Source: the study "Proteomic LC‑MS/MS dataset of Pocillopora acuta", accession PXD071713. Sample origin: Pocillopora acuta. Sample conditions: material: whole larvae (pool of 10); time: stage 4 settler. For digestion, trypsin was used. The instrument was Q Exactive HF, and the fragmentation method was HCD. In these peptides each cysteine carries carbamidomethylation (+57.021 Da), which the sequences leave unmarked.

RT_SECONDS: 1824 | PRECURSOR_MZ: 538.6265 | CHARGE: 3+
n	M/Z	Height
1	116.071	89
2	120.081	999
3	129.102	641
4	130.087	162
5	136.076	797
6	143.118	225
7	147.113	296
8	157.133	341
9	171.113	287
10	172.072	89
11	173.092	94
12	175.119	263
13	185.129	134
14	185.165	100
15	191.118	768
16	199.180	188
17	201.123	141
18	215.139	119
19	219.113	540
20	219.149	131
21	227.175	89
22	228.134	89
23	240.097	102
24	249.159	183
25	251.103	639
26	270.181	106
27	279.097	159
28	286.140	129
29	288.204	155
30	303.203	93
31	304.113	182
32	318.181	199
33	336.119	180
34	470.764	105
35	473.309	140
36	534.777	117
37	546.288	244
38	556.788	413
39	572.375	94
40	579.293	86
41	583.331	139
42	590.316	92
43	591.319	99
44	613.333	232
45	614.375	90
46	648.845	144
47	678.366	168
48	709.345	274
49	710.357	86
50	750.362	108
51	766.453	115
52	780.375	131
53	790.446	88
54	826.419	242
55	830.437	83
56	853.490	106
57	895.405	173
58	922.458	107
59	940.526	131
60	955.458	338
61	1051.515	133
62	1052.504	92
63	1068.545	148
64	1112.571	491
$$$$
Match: AFVAIGDSSGHVGLGVK
Chance of being right: 0.99
Chemical formula: C72H116N20O22
Theoretical neutral mass: 1612.8573 Da
Explained intensity: 44%
Cleavages seen: 11 of 16
Residues whose order the peaks leave open: A1-F2, G6-D7, G10-H11, G13-L14, G15-V16
Labelled peaks: y1 +K = 147.113 | y3 +GV = 303.203 | y5 +GL = 473.309 | y6 +V = 572.375 | y8 +GH = 766.453 | y9 +S = 853.490 | y10 +S = 940.526 | y10²⁺ = 470.764 | y12 +GD = 1112.571 | y12²⁺ = 556.788 | y13²⁺ +I = 613.333 | y14²⁺ +A = 648.845 | b2 +AF = 219.113 | b3 +V = 318.181 | y1-H2O = 129.102 | y1-NH3 = 130.087 | a2 = 191.118 | int GLG = 228.134 | int VGL = 270.181 | int IGD = 286.140 | imm(F) = 120.081
Looks chimeric with: DYGVLLENEGHTLR, charge 3, m/z 539.27; its peaks: y1 = 175.119 | b2 = 279.097 | y2 = 288.204 | b3 = 336.119 | y5 = 583.331 | y7 = 826.419 | y8 = 955.458 | y9 = 1068.545